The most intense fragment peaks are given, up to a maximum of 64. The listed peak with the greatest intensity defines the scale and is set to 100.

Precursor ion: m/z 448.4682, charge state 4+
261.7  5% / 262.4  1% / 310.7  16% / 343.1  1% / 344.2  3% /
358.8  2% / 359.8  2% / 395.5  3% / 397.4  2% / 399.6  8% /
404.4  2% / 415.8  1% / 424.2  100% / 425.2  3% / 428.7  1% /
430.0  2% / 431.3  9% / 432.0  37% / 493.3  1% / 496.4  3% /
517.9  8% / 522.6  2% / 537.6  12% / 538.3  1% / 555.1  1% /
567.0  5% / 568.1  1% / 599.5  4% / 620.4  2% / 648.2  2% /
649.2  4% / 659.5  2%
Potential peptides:
1. ARS[Phospho]RS[Phospho]PLGFYVHLK (very strong, 99%)
Chemical formula: C75H121N23O24P2; Precursor mass error: +0.4 ppm; Share of listed intensity explained: 77%; Cleavages seen: 4 of 13; Order taken from the database: A1-S5, P6-L7, G8-F9, V11-K14
Annotation: [(496.4, "y4"), (432.0, "y7++ +GFY"), (537.6, "y9++ +PL"), (567.0, "b9++"), (310.7, "b5-H3PO4++"), (517.9, "b9-H3PO4++"), (599.5, "b10-H3PO4++"), (649.2, "b11-H3PO4++"), (424.2, "prec-H3PO4++++")]

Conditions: Sampled organism(s): Mus musculus. Digestion protease: trypsin. Which instrument? LTQ Orbitrap. Fragment m/z values are accurate only to about 0.5.